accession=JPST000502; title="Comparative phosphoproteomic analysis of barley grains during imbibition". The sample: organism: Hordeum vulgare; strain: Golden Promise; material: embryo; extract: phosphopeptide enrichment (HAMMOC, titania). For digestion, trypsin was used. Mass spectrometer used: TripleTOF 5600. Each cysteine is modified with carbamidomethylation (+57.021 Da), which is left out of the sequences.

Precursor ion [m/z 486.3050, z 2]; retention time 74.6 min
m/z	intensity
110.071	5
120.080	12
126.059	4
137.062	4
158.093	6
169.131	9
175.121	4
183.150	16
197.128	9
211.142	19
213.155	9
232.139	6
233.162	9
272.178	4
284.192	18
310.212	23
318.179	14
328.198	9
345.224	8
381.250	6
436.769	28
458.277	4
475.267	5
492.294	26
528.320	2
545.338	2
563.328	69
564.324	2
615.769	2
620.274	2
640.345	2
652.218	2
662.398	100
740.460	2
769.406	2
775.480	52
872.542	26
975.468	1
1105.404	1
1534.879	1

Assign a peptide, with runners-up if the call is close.
#1 VPLVAFIGR (confidence 99%)

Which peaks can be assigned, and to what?
- imm. F, 120.080
- y_1-NH3, 158.093
- a_2, 169.131
- y_1, 175.121
- internal PL-CO, 183.150
- b_2, 197.128
- internal PL, 211.142
- y_2, 232.139
- b_3, 310.212
- internal VAF, 318.179
- y_3-NH3, 328.198
- y_3, 345.224
- internal PLVA, 381.250
- y_8^2, 436.769
- y_4-NH3, 475.267
- y_4, 492.294
- internal PLVAF, 528.320
- y_5, 563.328
- y_6, 662.398
- b_7, 740.460
- y_7, 775.480
- y_8, 872.542

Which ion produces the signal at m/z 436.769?
At m/z 436.769: y_8^2, corresponding to the last 8 residues (PLVAFIGR), charge 2+.

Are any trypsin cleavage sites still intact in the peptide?
Missed sites: 0.

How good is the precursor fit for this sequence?
A theoretical m/z of 486.3055 puts the error at -1.0 ppm.

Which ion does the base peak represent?
The peak at m/z 662.398 is the ion y_6, which here means the last 6 residues (VAFIGR), charge 1+.